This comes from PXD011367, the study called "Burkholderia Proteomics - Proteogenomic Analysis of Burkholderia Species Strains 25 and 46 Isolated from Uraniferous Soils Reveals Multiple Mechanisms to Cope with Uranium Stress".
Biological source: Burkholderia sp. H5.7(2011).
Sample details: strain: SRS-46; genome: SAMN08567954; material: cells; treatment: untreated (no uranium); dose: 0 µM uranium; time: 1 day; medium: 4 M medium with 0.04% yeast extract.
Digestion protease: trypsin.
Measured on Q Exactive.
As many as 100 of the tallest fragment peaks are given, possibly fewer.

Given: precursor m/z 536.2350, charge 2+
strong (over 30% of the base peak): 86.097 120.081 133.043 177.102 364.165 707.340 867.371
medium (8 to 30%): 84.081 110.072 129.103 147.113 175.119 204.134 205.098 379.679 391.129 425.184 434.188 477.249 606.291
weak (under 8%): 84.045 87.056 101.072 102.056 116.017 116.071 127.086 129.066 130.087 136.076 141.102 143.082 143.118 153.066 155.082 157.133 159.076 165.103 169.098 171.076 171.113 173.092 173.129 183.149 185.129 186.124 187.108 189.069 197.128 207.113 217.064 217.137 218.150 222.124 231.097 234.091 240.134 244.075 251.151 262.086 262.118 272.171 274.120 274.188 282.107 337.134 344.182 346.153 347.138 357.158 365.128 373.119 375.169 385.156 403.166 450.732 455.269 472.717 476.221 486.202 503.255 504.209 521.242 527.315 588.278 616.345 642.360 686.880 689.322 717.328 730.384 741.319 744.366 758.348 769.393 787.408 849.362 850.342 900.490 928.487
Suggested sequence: GFC[Carbamidomethyl]TELC[Carbamidomethyl]GK
Probability: 0.99
Elemental formula: C44H70N12O15S2
Calculated monoisotopic mass: 1070.4525 Da
Mass error: +2.7 ppm
Share of listed intensity explained: 77%
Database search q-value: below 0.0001
Neutral mass: 1070.455 Da
Fragment ions:
- 84.045: immonium E-H2O
- 84.081: immonium K-NH3
- 86.097: immonium L/I
- 102.056: immonium E
- 120.081: immonium F
- 129.103: y1-H2O
- 130.087: y1-NH3
- 133.043: immonium C(cam)
- 147.113: y1
- 177.102: a2
- 186.124: y2-H2O
- 187.108: y2-NH3
- 204.134: y2
- 205.098: b2
- 231.097: int. TE
- 234.091: int. C[Carbamidomethyl]T-CO
- 244.075: int. C[Carbamidomethyl]T-H2O
- 262.086: int. C[Carbamidomethyl]T
- 274.120: int. LC[Carbamidomethyl]
- 337.134: a3
- 344.182: int. TEL
- 346.153: y3-H2O
- 347.138: y3-NH3
- 364.165: y3
- 365.128: b3
- 373.119: int. C[Carbamidomethyl]TE-H2O
- 385.156: int. ELC[Carbamidomethyl]-H2O
- 391.129: int. C[Carbamidomethyl]TE
- 403.166: int. ELC[Carbamidomethyl]
- 425.184: y7-H2O^2
- 434.188: y7^2
- 477.249: y4
- 504.209: int. C[Carbamidomethyl]TEL
- 588.278: y5-H2O
- 606.291: y5
- 707.340: y6
- 849.362: y7-H2O
- 850.342: y7-NH3
- 867.371: y7